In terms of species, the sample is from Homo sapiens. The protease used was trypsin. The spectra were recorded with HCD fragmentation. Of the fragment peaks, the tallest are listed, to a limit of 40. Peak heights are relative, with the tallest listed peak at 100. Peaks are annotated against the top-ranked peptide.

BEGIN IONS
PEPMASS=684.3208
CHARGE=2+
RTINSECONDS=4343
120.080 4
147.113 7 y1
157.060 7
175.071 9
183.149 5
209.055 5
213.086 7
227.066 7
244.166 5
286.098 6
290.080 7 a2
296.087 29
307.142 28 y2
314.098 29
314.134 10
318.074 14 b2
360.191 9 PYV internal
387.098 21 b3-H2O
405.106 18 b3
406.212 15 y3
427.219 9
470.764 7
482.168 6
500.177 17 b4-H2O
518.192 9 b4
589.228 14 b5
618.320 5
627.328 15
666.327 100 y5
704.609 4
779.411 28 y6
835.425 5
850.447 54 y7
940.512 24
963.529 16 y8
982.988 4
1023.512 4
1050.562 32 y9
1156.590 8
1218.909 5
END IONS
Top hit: (+42.01)-DC(+57.02)SIALPYVC(+57.02)K [confident]
PTMs: acetylation on the N-terminus, carbamidomethylation on C2 and carbamidomethylation on C10
Formula: C59H94N14O19S2
Error: +0.7 ppm
Intensity explained: 64%
Cleavages seen: 8 of 10
Protein: C-type mannose receptor 2 (MRC2, Q9UBG0)
Taxon: Homo sapiens
Neutral mass: 1366.627 Da
Stretches of unproven order: D1-C2, P7-Y8